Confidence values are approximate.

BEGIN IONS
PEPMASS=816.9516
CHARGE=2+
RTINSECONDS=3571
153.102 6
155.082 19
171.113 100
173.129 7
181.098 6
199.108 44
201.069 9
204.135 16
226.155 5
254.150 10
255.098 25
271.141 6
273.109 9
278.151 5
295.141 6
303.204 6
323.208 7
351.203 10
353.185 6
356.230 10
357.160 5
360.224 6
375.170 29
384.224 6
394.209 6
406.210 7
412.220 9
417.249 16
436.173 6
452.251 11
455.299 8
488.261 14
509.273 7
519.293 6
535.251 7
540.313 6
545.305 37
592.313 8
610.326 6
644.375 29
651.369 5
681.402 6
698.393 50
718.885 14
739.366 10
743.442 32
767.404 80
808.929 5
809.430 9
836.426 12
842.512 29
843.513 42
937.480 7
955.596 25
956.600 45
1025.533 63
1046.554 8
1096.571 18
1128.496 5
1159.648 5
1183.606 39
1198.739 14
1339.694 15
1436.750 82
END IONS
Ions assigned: 204.135 (y2), 303.204 (y3), 360.224 (y4), 417.249 (y5), 545.305 (y7), 644.375 (y8), 743.442 (y9), 842.512 (y10), 955.596 (y11), 273.109 (b2), 436.173 (b3), 255.098 (b2-18), 271.141 (internal-GGVG), 455.299 (internal-K(+114.04)LV), 519.293 (internal-YK(+114.04)L), 535.251 (internal-EYK(+114.04))
Interpretation: (+42.01)-TEYK(+114.04)LVVVGAGGVGK
P(correct): 0.99
Calculated monoisotopic mass: 1631.8883 Da | Error: +0.2 ppm | Share of listed intensity explained: 23% | Cleavages seen: 11 of 14 | Observed mass: 1631.889 Da | Residues whose order the peaks leave open: T1-E2, G9-A10, G14-K15

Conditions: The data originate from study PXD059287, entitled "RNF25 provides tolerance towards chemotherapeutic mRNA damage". Taxonomy: Homo sapiens. Conditions of this sample: strain: HAP1; material: cells; dose: 5 µM; time: 4 hours; extract: diGly (ubiquitin remnant) peptide enrichment. The digesting enzyme was trypsin. The spectra come from Q Exactive Plus, and fragmentation was by HCD.